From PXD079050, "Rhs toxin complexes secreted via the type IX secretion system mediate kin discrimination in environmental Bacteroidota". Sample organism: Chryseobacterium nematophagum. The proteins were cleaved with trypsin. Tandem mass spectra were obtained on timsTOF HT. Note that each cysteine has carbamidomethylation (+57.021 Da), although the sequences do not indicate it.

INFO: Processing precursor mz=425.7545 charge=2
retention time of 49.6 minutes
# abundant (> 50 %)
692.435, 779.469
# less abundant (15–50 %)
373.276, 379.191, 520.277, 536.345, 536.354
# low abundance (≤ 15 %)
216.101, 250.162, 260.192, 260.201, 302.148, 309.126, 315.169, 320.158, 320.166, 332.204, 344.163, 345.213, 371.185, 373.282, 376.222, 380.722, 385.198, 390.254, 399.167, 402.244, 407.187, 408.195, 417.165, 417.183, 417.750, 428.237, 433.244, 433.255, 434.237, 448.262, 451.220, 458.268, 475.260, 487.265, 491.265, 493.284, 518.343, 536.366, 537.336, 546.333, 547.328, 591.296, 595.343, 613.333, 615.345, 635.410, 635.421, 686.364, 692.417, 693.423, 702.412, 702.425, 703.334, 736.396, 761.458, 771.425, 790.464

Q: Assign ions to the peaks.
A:
y2	260.201
y3	373.282
y4	536.345
y5	635.410
y6	692.435
y7	779.469
b3	216.101
b4	315.169
y7-H2O	761.458
int. VYL	376.222
int. GVYL	433.244

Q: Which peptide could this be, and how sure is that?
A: ASGVYLLK - 99%

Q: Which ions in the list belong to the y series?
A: y2, y3, y4, y5, y6 and y7.